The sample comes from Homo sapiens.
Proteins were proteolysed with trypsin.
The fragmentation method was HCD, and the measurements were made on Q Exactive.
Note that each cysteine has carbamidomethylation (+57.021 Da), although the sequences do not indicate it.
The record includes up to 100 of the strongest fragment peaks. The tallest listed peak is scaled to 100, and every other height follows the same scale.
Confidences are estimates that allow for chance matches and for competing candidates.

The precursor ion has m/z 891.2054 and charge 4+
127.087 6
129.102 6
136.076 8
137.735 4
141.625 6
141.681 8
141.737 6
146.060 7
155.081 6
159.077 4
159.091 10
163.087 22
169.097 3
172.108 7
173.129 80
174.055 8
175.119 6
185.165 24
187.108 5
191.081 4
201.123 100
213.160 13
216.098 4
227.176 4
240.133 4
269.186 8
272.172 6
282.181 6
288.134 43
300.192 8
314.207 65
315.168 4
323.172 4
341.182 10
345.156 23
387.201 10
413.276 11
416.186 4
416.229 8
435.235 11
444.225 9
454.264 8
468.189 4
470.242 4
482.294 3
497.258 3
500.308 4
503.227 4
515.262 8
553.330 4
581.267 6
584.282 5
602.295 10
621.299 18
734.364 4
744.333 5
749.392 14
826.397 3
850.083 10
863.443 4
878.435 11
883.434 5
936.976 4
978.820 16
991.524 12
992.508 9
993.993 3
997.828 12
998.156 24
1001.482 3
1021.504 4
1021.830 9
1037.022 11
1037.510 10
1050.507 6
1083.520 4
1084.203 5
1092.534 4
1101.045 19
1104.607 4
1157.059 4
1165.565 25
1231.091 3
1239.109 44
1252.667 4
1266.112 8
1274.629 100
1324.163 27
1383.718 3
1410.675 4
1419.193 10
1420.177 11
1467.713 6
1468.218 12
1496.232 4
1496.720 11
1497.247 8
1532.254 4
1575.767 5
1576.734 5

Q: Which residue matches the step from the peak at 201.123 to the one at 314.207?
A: The difference is 113.084, which corresponds to leucine or isoleucine (L/I), residue mass 113.084.

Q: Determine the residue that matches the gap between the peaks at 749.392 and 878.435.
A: Taking the difference yields 129.043, in agreement with glutamate (E), residue mass 129.043.

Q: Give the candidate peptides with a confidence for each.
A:
1. SIIVSAGPW(kyn)VAFEQSNFRGEMFILEKGEYPR | 90%

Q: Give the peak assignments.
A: [(175.119, "y1"), (272.172, "y2"), (435.235, "y3"), (621.299, "y5"), (749.392, "y6"), (878.435, "y7"), (991.524, "y8"), (1104.607, "y9"), (1037.022, "y17++"), (1101.045, "y18++"), (734.364, "y18+++"), (1165.565, "y19++"), (1239.109, "y20++"), (826.397, "y20+++"), (1274.629, "y21++"), (850.083, "y21+++"), (1324.163, "y22++"), (1419.193, "y23++"), (1467.713, "y24++"), (978.820, "y24+++"), (1496.232, "y25++"), (997.828, "y25+++"), (1021.504, "y26+++"), (1050.507, "y27+++"), (1083.520, "y28+++"), (201.123, "b2"), (314.207, "b3"), (413.276, "b4"), (500.308, "b5"), (1092.534, "y18-NH3++"), (1157.059, "y19-NH3++"), (1266.112, "y21-NH3++"), (1410.675, "y23-NH3++"), (482.294, "b5-H2O"), (553.330, "b6-H2O"), (173.129, "a2"), (127.087, "int. GP-CO"), (155.081, "int. GP"), (159.077, "int. SA"), (169.097, "int. VS-H2O"), (185.165, "int. IV-CO"), (187.108, "int. VS"), (213.160, "int. IV"), (216.098, "int. QS"), (227.176, "int. II"), (282.181, "int. IVS-H2O"), (288.134, "int. PW(kyn)"), (300.192, "int. IVS"), (315.168, "int. EKG"), (345.156, "int. GPW(kyn)"), (387.201, "int. PW(kyn)V"), (444.225, "int. GPW(kyn)V"), (136.076, "immonium Y"), (159.091, "immonium W"), (998.156, "y25+++ iso1"), (1021.830, "y26+++ iso1"), (1468.218, "y24++ iso1")]

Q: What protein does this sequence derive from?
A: Beta-crystallin B1 (CRYBB1, P53674), residues 93 to 123.

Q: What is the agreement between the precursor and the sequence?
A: The calculated value is m/z 891.2013, and the resulting error is +4.6 ppm.

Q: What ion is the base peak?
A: The signal at m/z 1274.629 is annotated y21++: the last 21 residues (AFEQSNFRGEMFILEKGEYPR), charge 2+.

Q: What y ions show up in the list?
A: y1, y2, y3, y5, y6, y7, y8, y9, y17, y18, y19, y20, y21, y22, y23, y24, y25, y26, y27 and y28.